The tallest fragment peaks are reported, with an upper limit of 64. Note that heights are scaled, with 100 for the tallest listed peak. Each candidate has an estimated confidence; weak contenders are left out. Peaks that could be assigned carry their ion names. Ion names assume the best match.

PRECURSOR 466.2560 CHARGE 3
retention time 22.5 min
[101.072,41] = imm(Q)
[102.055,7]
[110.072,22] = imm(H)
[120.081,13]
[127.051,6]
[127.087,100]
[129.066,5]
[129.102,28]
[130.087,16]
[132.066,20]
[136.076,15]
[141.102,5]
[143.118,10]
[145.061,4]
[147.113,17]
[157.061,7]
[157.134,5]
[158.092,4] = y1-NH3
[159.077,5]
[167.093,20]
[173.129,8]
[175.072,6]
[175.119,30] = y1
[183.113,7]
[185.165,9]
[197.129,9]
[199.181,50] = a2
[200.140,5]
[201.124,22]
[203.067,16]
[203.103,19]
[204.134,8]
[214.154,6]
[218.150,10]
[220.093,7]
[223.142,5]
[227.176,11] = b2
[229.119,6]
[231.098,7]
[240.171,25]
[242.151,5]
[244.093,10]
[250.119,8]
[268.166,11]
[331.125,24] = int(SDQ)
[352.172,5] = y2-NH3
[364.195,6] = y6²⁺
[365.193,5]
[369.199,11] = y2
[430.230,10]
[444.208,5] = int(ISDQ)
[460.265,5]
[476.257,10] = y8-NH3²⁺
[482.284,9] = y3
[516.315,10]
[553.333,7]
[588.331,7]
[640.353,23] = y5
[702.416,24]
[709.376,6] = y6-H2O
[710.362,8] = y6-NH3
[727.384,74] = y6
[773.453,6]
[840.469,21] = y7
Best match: IISDQISSALH[Carbamidomethyl]R
Estimated confidence: fairly high
Modified residues: carbamidomethylation on H11
Intensity explained: 39%
Neutral mass: 1395.746 Da
Residues whose order the peaks leave open: S3-Q5, S8-A9

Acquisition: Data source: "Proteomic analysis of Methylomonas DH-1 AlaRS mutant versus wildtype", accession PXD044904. Organism of origin: Methylomonas sp. Recorded for this sample: strain: DH-1; material: cells; medium: nitrate mineral salts medium with 20% methane. Digestion was done with trypsin. Fragmentation: HCD; instrument: Q Exactive Plus.